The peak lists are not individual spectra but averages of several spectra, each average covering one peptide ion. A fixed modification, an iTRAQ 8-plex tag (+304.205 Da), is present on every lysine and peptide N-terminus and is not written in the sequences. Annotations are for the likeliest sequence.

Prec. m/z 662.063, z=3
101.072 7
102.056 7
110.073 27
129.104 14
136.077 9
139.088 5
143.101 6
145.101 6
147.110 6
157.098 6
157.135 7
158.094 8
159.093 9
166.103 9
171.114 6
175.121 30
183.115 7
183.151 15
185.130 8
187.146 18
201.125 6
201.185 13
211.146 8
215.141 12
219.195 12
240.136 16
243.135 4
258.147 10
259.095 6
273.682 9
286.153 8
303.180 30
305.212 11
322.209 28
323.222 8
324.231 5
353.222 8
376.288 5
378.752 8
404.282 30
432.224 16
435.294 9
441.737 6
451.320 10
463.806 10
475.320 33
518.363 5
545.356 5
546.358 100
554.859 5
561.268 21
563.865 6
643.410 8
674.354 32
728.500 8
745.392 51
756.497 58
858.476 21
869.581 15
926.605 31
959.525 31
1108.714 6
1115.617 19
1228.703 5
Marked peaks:
175.121 y1
303.180 y2
432.224 y3
561.268 y4
674.354 y5
745.392 y6
858.476 y7
959.525 y8
1115.617 y10
1228.703 y11
404.282 b1
475.320 b2
546.358 b3
643.410 b4
756.497 b5
869.581 b6
926.605 b7
158.094 y1-17
286.153 y2-17
1108.714 b9-18
376.288 a1
518.363 a3
728.500 a5
129.104 internal GV-28
157.098 internal GV
157.135 internal LA-28
171.114 internal LG
183.115 internal VT-18
183.151 internal PI-28
185.130 internal LA
187.146 internal TL-28
201.125 internal VT
211.146 internal PI
215.141 internal TL
240.136 internal AAP
243.135 internal LE
258.147 internal GVT
259.095 internal EE
324.231 internal PIL
353.222 internal AAPI
101.072 Q immonium
102.056 E immonium
305.212 whole tag
First choice: VAAPILGVTLALEEQR
Confidence: very strong, 99%
Close rivals: none found
Formula: C82[13C]7H154N23[15N]O26 | Theoretical neutral mass: 1983.1671 Da | Explained intensity: 78% | Bond coverage: 15 of 15 | Order not shown by the fragments: none

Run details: The sample was prepared from Escherichia coli. Spectra were acquired by HCD fragmentation.